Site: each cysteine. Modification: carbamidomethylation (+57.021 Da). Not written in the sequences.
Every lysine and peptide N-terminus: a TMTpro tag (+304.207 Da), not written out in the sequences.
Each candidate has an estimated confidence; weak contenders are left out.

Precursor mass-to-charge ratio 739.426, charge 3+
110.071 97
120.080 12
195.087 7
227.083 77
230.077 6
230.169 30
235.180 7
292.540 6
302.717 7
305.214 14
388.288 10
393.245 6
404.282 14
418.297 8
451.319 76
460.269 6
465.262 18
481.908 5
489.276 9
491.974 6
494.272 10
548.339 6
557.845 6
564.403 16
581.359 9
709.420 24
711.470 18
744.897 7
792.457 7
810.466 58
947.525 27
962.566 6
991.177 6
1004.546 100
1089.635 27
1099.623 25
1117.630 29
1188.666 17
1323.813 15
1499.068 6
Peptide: LYQTHGIASTEFLK
ID confidence: 50%
Runners-up: IYQTHGIASTEFLK (confidence 50%)
The sequence fits with Ile and with Leu.
Peaks accounted for (best match):
| m/z | ion |
|---|---|
| 110.071 | immonium H |
| 120.080 | immonium F |
| 195.087 | internal HG |
| 305.214 | intact tag |
| 418.297 | b1 |
| 451.319 | y1 |
| 465.262 | b5-H2O^2 |
| 564.403 | y2 |
| 581.359 | b2 |
| 709.420 | b3 |
| 711.470 | y3 |
| 792.457 | b4-H2O |
| 810.466 | b4 |
| 947.525 | b5 |
| 1004.546 | b6 |
| 1089.635 | a7 |
| 1099.623 | y7 |
| 1117.630 | b7 |
| 1188.666 | b8 |

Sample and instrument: The enzyme used for digestion was trypsin. The mass spectrometer was Orbitrap Exploris 480. These are deconvoluted peaks, so an ion of higher charge, the precursor included, can appear at its 1+ m/z.